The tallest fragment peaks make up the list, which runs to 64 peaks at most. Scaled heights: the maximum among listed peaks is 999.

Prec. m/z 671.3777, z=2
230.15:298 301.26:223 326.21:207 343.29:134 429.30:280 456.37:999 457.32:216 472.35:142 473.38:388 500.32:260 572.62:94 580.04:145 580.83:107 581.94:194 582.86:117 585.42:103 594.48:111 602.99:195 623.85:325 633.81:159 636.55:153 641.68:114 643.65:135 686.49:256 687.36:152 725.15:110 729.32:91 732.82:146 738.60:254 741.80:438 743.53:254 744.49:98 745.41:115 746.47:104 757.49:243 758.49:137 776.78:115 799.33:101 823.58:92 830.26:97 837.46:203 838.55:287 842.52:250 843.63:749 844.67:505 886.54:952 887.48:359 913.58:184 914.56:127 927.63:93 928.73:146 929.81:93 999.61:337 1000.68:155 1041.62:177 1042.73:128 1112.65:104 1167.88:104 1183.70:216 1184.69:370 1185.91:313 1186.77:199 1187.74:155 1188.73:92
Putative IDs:
1) [TMT6plex]-AQAWAELPAR: firm, 99%
Modified residues: a TMT 6/10/11-plex tag on the N-terminus
Chemical formula: C58[13C]4H97N16[15N]O16
Calculated monoisotopic mass: 1340.7404 Da
Explained intensity: 40%
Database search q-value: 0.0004
Measured neutral mass: 1340.741 Da
Order taken from the database: P8-R10
Fragment matches: 301.26: b_1, 326.21: y_3-NH3, 343.29: y_3, 429.30: b_2, 456.37: y_4, 472.35: a_3, 500.32: b_3, 585.42: y_5, 686.49: b_4, 757.49: b_5, 758.49: b_5 13C, 842.52: y_7, 886.54: b_6, 887.48: b_6 13C, 913.58: y_8, 914.56: y_8 13C, 999.61: b_7, 1000.68: b_7 13C, 1041.62: y_9, 1042.73: y_9 13C

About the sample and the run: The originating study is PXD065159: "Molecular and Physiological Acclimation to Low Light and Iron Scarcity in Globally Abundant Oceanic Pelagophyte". The sample material stems from Pelagomonas calceolata. Sample details: strain: CCMP1756; material: cells; medium: Aquil synthetic seawater; mixed conditions: iron replete, deplete and resupply at high and low light, day and night, plus pooled reference; fraction: 9. The protease used was trypsin. Recorded with CID fragmentation (instrument: LTQ Orbitrap Velos). Fragment tolerance: 0.5 m/z.